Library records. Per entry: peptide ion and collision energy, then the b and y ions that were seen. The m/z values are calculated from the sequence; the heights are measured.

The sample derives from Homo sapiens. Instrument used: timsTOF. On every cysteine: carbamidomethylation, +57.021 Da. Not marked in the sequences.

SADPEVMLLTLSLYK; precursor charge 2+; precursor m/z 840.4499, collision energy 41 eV
274.103:813 <b3+>
310.176:681 <y2+>
423.260:901 <y3+>
500.199:681 <b5+>
510.292:1000 <y4+>
599.267:791 <b6+>
623.376:637 <y5+>
724.424:593 <y6+>
730.308:703 <b7+>
837.508:824 <y7+>
843.392:725 <b8+>
950.592:297 <y8+>
956.476:978 <b9+>
1081.633:286 <y9+>
1180.701:648 <y10+>
1406.796:593 <y12+>

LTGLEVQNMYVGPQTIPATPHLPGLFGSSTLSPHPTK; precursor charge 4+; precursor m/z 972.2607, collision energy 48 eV
385.245:427 <b4+>
556.291:82 <y11++>
579.325:918 <y5+>
741.414:664 <b7+>
855.457:364 <b8+>
880.489:882 <y8+>
986.498:482 <b9+>
1071.571:1000 <y21++>
1128.113:345 <y22++>
1248.629:82 <b11+>
1319.703:836 <y26++>
1525.801:409 <y15+>

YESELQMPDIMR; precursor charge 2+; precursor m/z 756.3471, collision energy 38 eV
293.113:597 <b2+>
306.159:597 <y2+>
419.243:461 <y3+>
509.188:708 <b4+>
534.270:539 <y4+>
622.272:84 <b5+>
631.323:604 <y5+>
750.330:253 <b6+>
762.364:1000 <y6+>
890.422:312 <y7+>
1003.506:227 <y8+>
1132.549:266 <y9+>
1219.581:58 <y10+>
1348.624:351 <y11+>

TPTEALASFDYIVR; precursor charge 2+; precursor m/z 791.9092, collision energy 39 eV
387.271:171 <y3+>
429.198:293 <b4+>
500.235:547 <b5+>
550.335:348 <y4+>
613.319:1000 <b6+>
665.362:326 <y5+>
684.356:138 <b7+>
771.388:293 <b8+>
812.430:177 <y6+>
899.462:762 <y7+>
970.499:696 <y8+>
1083.583:155 <y9+>
1154.620:249 <y10+>
1283.663:50 <y11+>